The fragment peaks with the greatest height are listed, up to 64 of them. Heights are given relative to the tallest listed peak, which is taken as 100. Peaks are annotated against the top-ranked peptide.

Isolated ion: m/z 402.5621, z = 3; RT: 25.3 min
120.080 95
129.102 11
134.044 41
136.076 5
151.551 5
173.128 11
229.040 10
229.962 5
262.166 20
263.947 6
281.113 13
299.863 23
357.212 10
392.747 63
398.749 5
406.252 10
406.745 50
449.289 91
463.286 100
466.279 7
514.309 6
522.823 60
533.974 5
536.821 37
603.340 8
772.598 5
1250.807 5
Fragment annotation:
* 134.044 = y1 +D
* 281.113 = y2 +F
* 357.212 = b6++
* 406.745 = b7++ +V
* 463.286 = b8++ +L
* 536.821 = b9++ +F
* 603.340 = prec++
* 120.080 = imm. F
Top hit: KRSRGQVLFD
Est. probability: 90%
Chemical formula: C52H88N18O15
Calculated monoisotopic mass: 1204.6677 Da
Intensity explained: 50%
Backbone bonds with an ion: 4 of 9
Protein: Band 4.1-like protein 3 (EPB41L3, Q9Y2J2)
Protein positions: 128-137
Observed mass: 1204.664 Da

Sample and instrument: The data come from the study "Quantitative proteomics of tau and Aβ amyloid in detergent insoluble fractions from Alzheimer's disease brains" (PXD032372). Sampled organism(s): Homo sapiens. Conditions of this sample: material: frontal cortex; clinical group: Alzheimer's disease. The enzyme used for digestion was Lys-N. Fragmentation was carried out by HCD, with Orbitrap Eclipse as the instrument.